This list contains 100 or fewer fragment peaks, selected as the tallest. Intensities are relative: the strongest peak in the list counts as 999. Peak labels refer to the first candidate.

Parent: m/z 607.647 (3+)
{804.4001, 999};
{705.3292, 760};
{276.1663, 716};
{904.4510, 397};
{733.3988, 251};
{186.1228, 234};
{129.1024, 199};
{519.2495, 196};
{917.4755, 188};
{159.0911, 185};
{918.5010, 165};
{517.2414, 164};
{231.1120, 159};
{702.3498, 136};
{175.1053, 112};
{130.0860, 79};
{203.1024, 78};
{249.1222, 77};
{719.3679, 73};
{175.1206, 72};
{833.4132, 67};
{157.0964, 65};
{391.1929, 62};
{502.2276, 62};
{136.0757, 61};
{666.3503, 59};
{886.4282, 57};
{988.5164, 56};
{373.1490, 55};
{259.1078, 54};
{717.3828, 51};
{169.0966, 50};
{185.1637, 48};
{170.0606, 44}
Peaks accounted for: 136.0757 [Imm-Y]; 159.0911 [Imm-W]; 169.0966 [int(PA)]; 175.1053 [a2]; 175.1206 [y1]; 186.1228 [int(GK)]; 203.1024 [b2]; 276.1663 [y2]; 391.1929 [y3]; 502.2276 [y4-NH3]; 517.2414 [int(PAYNA)]; 519.2495 [y4]; 702.3498 [b7-NH3]; 705.3292 [y5]; 719.3679 [b7]; 804.4001 [y6]; 833.4132 [b8]; 904.4510 [b9]; 917.4755 [y7]; 988.5164 [y8]
Likeliest peptide: TTGKPAYNAIVWQDTR, probability 0.99
Calculated mass: 1819.9217 Da
Bond coverage: 10 of 15
Neutral mass: 1819.919 Da
Order not fixed by the main ion series: G3-Y7

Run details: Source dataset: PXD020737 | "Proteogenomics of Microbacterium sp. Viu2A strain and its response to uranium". The biological source of the sample is Microbacterium sp. Recorded for this sample: strain: Viu2A. The proteins were cleaved with trypsin. Run on Q Exactive HF.